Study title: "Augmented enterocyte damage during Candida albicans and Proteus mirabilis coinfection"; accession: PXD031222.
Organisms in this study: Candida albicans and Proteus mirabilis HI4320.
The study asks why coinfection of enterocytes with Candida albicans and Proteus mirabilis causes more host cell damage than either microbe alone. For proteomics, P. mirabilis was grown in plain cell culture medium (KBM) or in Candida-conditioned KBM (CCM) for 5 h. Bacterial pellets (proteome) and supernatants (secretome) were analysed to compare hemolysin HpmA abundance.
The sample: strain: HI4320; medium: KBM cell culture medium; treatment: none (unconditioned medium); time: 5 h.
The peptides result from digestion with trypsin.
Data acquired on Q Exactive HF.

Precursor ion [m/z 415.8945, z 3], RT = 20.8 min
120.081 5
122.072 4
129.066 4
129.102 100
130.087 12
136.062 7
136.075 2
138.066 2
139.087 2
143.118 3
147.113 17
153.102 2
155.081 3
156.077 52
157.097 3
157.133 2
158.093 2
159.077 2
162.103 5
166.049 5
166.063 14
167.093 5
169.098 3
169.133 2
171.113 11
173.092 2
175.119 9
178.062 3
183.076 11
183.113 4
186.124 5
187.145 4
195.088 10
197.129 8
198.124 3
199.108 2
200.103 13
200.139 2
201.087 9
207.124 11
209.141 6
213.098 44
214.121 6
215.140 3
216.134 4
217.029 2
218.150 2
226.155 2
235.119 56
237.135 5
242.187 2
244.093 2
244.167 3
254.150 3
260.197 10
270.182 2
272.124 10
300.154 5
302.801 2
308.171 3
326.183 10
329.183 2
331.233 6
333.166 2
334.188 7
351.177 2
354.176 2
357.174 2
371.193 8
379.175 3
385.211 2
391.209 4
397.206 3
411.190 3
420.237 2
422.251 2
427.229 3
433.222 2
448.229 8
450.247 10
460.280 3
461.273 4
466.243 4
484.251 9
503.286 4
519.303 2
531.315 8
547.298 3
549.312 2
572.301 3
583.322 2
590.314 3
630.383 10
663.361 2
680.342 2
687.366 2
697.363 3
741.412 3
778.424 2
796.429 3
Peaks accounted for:
m/z 156.077: y1
m/z 213.098: y2
m/z 326.183: y3
m/z 427.229: y4
m/z 214.121: y4²⁺
m/z 484.251: y5
m/z 583.322: y6
m/z 697.363: y7
m/z 796.429: y8
m/z 216.134: b2
m/z 157.097: b3²⁺
m/z 450.247: b4
m/z 549.312: b5
m/z 663.361: b6
m/z 138.066: y1-H2O
m/z 195.088: y2-H2O
m/z 308.171: y3-H2O
m/z 466.243: y5-H2O
m/z 680.342: y7-NH3
m/z 778.424: y8-H2O
m/z 198.124: b2-H2O
m/z 199.108: b2-NH3
m/z 433.222: b4-NH3
m/z 422.251: a4
m/z 329.183: internal GTIG
m/z 334.188: internal PHV
m/z 351.177: internal HVN
m/z 448.229: internal PHVN
m/z 547.298: internal PHVNV
Assignment: SKPHVNVGTIGH
Probability correct: 0.98
Competing matches: none
Modified residues: none | Chemical formula: C54H88N18O16 | Error: -0.7 ppm | Share of listed intensity explained: 30% | Backbone bonds with an ion: 10 of 11 | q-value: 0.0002 | Protein's organism: Proteus mirabilis | Neutral mass: 1244.662 Da | Peptide ends: one end was not made by the enzyme | Stretches of unproven order: S1-K2